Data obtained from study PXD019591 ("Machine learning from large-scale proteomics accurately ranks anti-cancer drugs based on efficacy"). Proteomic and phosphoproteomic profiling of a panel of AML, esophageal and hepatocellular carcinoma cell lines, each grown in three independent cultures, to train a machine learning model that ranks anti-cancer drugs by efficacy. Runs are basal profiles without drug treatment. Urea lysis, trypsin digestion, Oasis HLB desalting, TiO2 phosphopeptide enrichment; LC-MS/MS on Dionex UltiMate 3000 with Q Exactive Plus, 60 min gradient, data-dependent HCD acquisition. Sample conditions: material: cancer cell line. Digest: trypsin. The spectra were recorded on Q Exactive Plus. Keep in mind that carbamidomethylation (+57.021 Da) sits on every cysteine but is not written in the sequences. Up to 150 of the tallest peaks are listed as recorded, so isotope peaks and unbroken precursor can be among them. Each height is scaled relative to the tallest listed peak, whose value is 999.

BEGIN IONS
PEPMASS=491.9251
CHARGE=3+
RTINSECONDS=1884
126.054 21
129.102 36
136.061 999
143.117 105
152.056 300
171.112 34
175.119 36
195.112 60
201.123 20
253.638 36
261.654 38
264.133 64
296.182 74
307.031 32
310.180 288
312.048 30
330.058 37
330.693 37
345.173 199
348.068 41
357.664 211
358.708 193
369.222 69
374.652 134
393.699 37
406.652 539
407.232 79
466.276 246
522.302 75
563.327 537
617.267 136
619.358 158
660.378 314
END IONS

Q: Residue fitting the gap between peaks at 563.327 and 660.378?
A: The gap is 97.051, which matches proline (P), residue mass 97.053.

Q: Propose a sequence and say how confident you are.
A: LGGKS[Phospho]PPPPPPPPR
Confidence in the match: 99%

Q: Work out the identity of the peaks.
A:
143.12: a2
171.11: b2
175.12: y1
195.11: internal-PP
261.65: b6-H3PO4^2
310.18: b7-H3PO4^2
330.69: y6^2
358.71: b8-H3PO4^2
369.22: y3
407.23: b9-H3PO4^2
466.28: y4
522.30: b6-H3PO4
563.33: y5
619.36: b7-H3PO4
660.38: y6

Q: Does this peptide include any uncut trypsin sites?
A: 1, located after K4.

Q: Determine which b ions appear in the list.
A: b2.

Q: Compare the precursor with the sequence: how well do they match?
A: The m/z should be 491.9253 in theory, so the error is -0.4 ppm.

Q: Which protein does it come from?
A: Sickle tail protein homolog (KIAA1217, Q5T5P2), residues 1040 to 1053.